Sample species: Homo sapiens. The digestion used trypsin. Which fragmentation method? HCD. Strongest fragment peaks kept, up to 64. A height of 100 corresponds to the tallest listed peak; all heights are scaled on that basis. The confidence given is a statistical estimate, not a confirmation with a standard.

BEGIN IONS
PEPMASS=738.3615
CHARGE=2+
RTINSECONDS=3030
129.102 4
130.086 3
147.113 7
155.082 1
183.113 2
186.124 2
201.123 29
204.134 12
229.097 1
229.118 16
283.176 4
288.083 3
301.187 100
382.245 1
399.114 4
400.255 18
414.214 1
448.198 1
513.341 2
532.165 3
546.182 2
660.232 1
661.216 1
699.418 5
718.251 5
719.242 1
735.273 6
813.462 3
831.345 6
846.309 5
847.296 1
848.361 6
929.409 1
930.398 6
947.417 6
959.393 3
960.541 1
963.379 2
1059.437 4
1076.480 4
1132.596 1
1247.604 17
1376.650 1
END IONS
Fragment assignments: y3 301.19 | a2 201.12 | y4 400.26 | y11 1247.60 | b2 229.12 | y2 204.13 | y1 147.11 | y6 699.42 | b9-NH3 1059.44 | y3-H2O 283.18 | y1-H2O 129.10 | y7 813.46 | int(N[Deamidated]GD) 288.08 | y1-NH3 130.09 | y2-H2O 186.12 | y5 513.34 | b8 963.38 | int(NWI) 414.21 | y4-H2O 382.25 | int(PG) 155.08 | int(FNW) 448.20 | y12 1376.65
Top hit: VEN[Deamidated]GDFNWIVPGK, probability 99%
PTMs: deamidation on N3; Elemental formula: C68H98N16O21; Theoretical neutral mass: 1474.7092 Da; From protein: Dual specificity protein phosphatase CDC14A (CDC14A, Q9UNH5); Species: Homo sapiens; Precursor neutral mass: 1474.708 Da; Order not shown by the fragments: N3-F6